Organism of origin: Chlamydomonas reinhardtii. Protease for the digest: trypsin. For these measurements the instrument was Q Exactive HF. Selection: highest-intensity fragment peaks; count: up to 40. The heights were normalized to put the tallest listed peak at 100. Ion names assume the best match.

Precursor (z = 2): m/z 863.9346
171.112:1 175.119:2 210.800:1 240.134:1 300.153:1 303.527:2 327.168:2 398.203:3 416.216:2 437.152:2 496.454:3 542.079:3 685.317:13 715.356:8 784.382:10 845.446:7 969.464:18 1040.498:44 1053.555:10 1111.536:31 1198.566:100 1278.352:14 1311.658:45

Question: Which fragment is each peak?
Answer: 175.12 y1, 685.32 y5, 784.38 y6, 969.46 y8, 1040.50 y9, 1111.54 y10, 1198.57 y11, 1311.66 y12, 171.11 b2, 416.22 b5, 240.13 b3-H2O, 327.17 b4-H2O, 398.20 b5-H2O

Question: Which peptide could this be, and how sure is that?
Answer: GLSSALSAANAVC(cam)NHVR
P(correct): 0.99

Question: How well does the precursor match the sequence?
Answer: The theoretical m/z is 863.9363, which gives an error of -2.0 ppm.

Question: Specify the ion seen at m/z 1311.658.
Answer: Identity of m/z 1311.658: y12 - the last 12 residues (LSAANAVCNHVR), charge 1+.

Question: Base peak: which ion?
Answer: Peak at m/z 1198.566, assigned y11: the last 11 residues (SAANAVCNHVR), charge 1+.